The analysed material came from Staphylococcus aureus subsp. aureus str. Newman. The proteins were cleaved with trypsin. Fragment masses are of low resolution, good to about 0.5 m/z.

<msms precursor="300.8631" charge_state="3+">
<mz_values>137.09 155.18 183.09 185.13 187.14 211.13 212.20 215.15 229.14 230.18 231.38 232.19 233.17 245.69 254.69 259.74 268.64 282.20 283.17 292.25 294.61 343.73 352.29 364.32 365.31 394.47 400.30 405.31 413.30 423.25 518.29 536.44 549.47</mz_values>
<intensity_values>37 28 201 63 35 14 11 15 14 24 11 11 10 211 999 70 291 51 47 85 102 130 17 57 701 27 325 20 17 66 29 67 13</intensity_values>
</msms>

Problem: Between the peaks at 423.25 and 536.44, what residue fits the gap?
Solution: The match is leucine or isoleucine (L/I): gap 113.19, residue mass 113.08.

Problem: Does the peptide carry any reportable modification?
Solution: Yes, a heavy SILAC label on K8.

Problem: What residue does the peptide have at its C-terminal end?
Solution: K = lysine.

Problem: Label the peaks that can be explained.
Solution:
155.18	y(1)+
365.31	y(3)+
183.09	y(3)++
549.47	y(5)+
343.73	y(6)++
400.30	y(7)++
423.25	b(4)+
536.44	b(5)+
268.64	b(5)++
137.09	y(1)-H2O+
405.31	b(4)-H2O+
259.74	b(5)-H2O++
187.14	a(2)+

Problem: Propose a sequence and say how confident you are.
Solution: TIHAIPLK[Label:13C(6)15N(2)]
Reliability: 99%

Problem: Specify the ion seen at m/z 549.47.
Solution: It is y(5)+ at m/z 549.47: the last 5 residues (AIPLK), charge 1+.

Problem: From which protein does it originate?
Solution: DNA ligase (ligA, A6QID2), residues 148 to 155.